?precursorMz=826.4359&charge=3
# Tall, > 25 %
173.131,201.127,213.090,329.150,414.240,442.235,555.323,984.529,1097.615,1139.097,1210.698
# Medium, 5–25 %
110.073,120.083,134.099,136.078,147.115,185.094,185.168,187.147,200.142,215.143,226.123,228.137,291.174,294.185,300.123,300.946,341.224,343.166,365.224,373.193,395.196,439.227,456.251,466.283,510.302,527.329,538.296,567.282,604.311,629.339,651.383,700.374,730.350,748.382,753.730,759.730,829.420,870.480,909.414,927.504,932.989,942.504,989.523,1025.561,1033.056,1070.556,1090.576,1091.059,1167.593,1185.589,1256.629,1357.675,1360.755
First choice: SIPDSIGTVLHTADGAIVYTGDFK
Conf.: 99%
Modified residues: none
Formula: C111H173N27O37
Monoisotopic mass: 2476.2486 Da
Bond coverage: 16 of 23
Measured neutral mass: 2476.286 Da
Cleavage: one end was not made by the enzyme
Assigned peaks: 147.115 -> y1 +K, 294.185 -> y2 +F, 567.282 -> y5 +TGD, 730.350 -> y6 +Y, 829.420 -> y7 +V, 942.504 -> y8 +I, 1070.556 -> y10 +GA, 1185.589 -> y11 +D, 1256.629 -> y12 +A, 1357.675 -> y13 +T, 932.989 -> y18²⁺, 989.523 -> y19²⁺ +I, 1033.056 -> y20²⁺ +S, 1090.576 -> y21²⁺ +D, 1139.097 -> y22²⁺ +P, 759.730 -> y22³⁺, 201.127 -> b2 +SI, 870.480 -> b9, 1167.593 -> y11-H2O, 395.196 -> b4-H2O, 173.131 -> a2, 300.123 -> internal PDS, 341.224 -> internal GAIV, 110.073 -> H immonium, 120.083 -> F immonium, 136.078 -> Y immonium

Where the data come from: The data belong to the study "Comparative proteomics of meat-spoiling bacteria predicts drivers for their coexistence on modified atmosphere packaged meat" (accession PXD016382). The sample: material: bacterial cells; medium: meat simulation medium; time: exponential growth phase. Proteolysis: trypsin. Setup: Q Exactive HF-X, HCD.